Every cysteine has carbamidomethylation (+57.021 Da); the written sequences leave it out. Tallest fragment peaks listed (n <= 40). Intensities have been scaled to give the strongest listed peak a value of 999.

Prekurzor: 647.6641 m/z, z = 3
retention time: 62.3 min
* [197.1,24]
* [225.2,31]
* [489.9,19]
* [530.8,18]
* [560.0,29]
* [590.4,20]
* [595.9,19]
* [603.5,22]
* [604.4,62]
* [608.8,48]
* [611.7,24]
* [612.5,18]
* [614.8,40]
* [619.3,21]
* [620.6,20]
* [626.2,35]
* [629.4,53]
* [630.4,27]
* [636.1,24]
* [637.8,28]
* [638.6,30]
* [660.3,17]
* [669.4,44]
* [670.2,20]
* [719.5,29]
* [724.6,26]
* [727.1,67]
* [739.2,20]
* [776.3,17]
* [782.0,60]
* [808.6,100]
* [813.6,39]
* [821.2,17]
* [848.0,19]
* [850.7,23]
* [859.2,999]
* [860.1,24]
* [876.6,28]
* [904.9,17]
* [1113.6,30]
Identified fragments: 225.2 = b2 | 719.5 = y7 | 724.6 = b13-H2O 2+ | 727.1 = y13 2+ | 808.6 = y14 2+ | 859.2 = y15 2+
First choice: [Delta:H(2)C(2)]-VVTYDFARLMDGATEVK
How sure: moderate
Observed mass: 1939.970 Da

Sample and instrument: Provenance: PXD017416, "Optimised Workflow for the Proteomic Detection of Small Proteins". Taxonomy: Bacillus subtilis subsp. subtilis str. 168. Sample conditions: strain: 168 trp+; material: cells (intracellular proteins); extract: Lys-C digest; method: LTQ Orbitrap Elite, CID. Peptide fragmentation: CID. The fragment scans are low resolution (about ±0.5 m/z).